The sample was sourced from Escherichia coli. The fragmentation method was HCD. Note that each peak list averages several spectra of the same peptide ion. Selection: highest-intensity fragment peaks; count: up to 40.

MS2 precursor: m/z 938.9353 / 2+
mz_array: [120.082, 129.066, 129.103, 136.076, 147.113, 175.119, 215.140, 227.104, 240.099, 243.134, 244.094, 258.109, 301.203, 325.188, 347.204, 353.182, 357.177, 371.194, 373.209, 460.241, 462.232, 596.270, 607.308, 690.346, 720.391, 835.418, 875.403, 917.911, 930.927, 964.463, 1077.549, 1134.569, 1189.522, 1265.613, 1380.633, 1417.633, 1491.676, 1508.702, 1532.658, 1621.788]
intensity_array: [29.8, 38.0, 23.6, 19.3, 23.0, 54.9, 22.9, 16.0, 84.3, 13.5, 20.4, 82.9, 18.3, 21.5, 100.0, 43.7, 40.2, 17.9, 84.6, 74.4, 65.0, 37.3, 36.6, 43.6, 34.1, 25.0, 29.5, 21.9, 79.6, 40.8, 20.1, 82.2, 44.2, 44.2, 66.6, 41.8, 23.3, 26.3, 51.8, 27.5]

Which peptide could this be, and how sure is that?
E(pyro)QLQDM(ox)GLEDLFSPEK
Conf.: 0.99
Other possibilities: none close

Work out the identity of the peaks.
ion	m/z
Imm-F	120.082
y1-H2O+	129.103
y1+	147.113
int(LE-CO)	215.140
int(PE)	227.104
b2+	240.099
int(LE)	243.134
int(QD)	244.094
a3+	325.188
b3+	353.182
int(LQD)	357.177
y3+	373.209
y4+	460.241
b5+	596.270
y5+	607.308
y6+	720.391
y7+	835.418
y8+	964.463
y9+	1077.549
y10+	1134.569
b12+	1417.633

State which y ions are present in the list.
y1, y3, y4, y5, y6, y7, y8, y9 and y10.

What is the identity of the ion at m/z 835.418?
m/z: 835.418 | Ion: y7+ | Description: the last 7 residues (DLFSPEK), charge 1+

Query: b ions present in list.
b2, b3, b5 and b12.